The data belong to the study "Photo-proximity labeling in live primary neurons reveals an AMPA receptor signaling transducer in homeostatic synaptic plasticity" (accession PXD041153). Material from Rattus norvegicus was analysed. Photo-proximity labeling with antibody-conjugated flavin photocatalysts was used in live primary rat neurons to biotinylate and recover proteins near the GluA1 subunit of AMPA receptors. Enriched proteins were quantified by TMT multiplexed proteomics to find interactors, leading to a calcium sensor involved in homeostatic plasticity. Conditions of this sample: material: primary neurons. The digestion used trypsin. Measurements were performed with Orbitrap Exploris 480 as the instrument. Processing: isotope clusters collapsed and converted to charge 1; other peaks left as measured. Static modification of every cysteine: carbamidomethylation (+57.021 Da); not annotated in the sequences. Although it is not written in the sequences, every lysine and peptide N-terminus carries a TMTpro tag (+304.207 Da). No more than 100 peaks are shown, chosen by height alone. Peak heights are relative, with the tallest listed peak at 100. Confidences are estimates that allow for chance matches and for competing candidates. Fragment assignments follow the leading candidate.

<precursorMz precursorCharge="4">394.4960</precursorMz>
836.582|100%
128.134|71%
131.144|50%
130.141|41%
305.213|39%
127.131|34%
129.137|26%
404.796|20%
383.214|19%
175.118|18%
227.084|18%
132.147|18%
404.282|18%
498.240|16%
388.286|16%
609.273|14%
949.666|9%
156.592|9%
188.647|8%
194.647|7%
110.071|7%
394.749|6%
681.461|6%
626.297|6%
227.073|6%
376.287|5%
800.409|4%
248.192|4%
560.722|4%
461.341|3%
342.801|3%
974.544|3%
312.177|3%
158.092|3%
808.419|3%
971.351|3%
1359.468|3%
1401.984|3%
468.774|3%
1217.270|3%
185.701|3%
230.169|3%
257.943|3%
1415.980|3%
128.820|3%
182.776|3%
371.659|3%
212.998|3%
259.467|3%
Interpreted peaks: 110.071 -> immonium H, 127.131 -> reporter, 128.134 -> reporter, 129.137 -> reporter, 130.141 -> reporter, 131.144 -> reporter, 132.147 -> reporter, 156.592 -> y2(2+), 158.092 -> y1-NH3, 175.118 -> y1, 305.213 -> whole tag, 312.177 -> y2, 376.287 -> a1, 383.214 -> y3, 404.282 -> b1, 498.240 -> y4, 609.273 -> y5-NH3, 626.297 -> y5, 836.582 -> b2, 949.666 -> b3
Candidate sequences: {"VKIQDAHR": "secure"}
Modifications: only the fixed ones
Mass error: -0.0 ppm
Cleavages seen: 7 of 7
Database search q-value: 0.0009
From protein: WD repeat-containing protein 1 (Wdr1, Q5RKI0)
Position in protein: 568-575
Measured neutral mass: 1573.955 Da
Order not shown by the fragments: none